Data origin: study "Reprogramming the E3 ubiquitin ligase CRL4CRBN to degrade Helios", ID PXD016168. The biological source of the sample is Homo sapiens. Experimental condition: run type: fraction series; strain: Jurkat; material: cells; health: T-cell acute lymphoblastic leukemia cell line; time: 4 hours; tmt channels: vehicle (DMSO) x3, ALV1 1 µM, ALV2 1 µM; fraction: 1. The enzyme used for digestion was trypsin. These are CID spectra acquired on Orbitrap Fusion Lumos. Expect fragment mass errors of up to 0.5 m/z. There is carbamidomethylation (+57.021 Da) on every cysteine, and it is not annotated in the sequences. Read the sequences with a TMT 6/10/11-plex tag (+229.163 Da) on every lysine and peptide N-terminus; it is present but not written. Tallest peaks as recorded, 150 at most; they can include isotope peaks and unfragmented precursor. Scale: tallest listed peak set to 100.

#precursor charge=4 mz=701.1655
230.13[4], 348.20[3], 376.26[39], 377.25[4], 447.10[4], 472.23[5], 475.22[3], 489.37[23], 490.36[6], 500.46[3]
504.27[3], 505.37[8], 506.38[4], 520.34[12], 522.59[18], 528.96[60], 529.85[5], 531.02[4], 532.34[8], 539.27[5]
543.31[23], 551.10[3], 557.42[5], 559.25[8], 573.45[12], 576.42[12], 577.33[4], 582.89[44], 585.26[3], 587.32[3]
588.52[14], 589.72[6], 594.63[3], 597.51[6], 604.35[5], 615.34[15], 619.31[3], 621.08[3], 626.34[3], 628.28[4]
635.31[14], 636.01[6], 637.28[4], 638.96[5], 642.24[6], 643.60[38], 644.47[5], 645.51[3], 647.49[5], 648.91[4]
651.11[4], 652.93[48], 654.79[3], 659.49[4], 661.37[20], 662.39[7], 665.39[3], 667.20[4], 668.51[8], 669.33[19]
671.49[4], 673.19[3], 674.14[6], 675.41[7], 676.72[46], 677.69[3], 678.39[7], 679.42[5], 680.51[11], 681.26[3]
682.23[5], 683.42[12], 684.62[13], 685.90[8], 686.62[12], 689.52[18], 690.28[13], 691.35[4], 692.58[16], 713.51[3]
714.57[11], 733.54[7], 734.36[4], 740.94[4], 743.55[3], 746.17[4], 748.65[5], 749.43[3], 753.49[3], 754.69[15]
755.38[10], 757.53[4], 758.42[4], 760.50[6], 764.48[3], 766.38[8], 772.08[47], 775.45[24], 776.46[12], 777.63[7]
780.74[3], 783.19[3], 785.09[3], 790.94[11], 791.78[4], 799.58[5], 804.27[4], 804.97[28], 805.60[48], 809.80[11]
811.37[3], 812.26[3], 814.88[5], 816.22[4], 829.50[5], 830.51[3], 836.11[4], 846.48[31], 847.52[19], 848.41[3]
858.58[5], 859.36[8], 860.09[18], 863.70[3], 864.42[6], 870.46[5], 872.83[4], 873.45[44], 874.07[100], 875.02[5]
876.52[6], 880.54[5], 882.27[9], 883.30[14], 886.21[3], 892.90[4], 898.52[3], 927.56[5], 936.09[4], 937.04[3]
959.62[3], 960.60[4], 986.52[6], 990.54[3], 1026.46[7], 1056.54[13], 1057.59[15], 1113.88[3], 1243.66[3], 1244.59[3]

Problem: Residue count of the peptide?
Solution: 19 amino acid residues.

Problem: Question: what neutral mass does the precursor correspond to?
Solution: Using (m/z − 1.00728) × 4, the mass is 2800.633 Da.

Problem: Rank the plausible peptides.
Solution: IETIKPEEPLHPIANGDIK
Estimated confidence: confident

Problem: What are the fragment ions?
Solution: 376.26 y1 | 489.37 y2 | 604.35 y3 | 661.37 y4 | 775.45 y5 | 846.48 y6 | 959.62 y7 | 1056.54 y8 | 528.96 y8²⁺ | 573.45 b3 | 522.59 b5²⁺ | 635.31 b7²⁺ | 804.97 b10²⁺ | 873.45 b11²⁺ | 582.89 b11³⁺ | 615.34 b12³⁺ | 652.93 b13³⁺ | 676.72 b14³⁺ | 714.57 b15³⁺ | 772.08 b17³⁺ | 809.80 b18³⁺ | 588.52 y9-H2O²⁺ | 377.25 y1 13C | 490.36 y2 13C | 662.39 y4 13C | 776.46 y5 13C | 847.52 y6 13C

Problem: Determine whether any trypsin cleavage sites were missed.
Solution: Zero missed sites.

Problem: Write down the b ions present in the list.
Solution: b3, b5, b7, b10, b11, b12, b13, b14, b15, b17 and b18.